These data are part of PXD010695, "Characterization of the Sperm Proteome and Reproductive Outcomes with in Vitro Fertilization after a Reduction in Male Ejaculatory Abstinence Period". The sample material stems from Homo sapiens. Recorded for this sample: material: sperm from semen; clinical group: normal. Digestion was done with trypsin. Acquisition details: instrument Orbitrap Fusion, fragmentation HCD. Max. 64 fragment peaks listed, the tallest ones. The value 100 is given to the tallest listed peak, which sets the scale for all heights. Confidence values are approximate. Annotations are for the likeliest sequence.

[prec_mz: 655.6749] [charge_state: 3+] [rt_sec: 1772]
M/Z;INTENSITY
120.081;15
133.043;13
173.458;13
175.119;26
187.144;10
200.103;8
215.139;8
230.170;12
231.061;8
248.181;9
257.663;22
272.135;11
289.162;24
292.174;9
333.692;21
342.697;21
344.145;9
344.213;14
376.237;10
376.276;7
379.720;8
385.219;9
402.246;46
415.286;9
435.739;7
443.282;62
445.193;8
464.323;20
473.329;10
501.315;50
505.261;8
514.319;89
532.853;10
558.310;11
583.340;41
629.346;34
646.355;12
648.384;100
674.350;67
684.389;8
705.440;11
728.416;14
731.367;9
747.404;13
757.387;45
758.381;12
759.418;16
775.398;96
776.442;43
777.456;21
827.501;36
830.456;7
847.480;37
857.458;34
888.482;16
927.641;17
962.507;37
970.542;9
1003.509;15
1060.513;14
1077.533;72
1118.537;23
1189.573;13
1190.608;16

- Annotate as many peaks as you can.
  175.119 y1; 289.162 y2; 402.246 y3; 501.315 y4; 648.384 y5; 776.442 y6; 847.480 y7; 962.507 y8; 1077.533 y9; 1190.608 y10; 344.213 b1; 443.282 b2; 514.319 b3; 674.350 b4; 775.398 b5; 888.482 b6; 1003.509 b7; 1118.537 b8; 1189.573 b9; 272.135 y2-NH3; 385.219 y3-NH3; 759.418 y6-NH3; 830.456 y7-NH3; 1060.513 y9-NH3; 757.387 b5-H2O; 415.286 a2; 646.355 a4; 747.404 a5; 187.144 int TL-CO; 200.103 int AQ; 215.139 int TL; 231.061 int DD; 344.145 int LDD; 445.193 int TLDD; 120.081 imm. F; 133.043 imm. C(cam); 230.170 cleaved tag

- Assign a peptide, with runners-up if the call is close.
  [+229.1629]-NVAC[+57.0215]TLDDAQFVLNR, 99%

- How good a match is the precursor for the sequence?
  Calc. m/z 655.6736, error +2.0 ppm.

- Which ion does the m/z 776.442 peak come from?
  You are looking at y6 at m/z 776.442, which corresponds to the last 6 residues (QFVLNR), charge 1+.

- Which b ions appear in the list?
  b1, b2, b3, b4, b5, b6, b7, b8 and b9.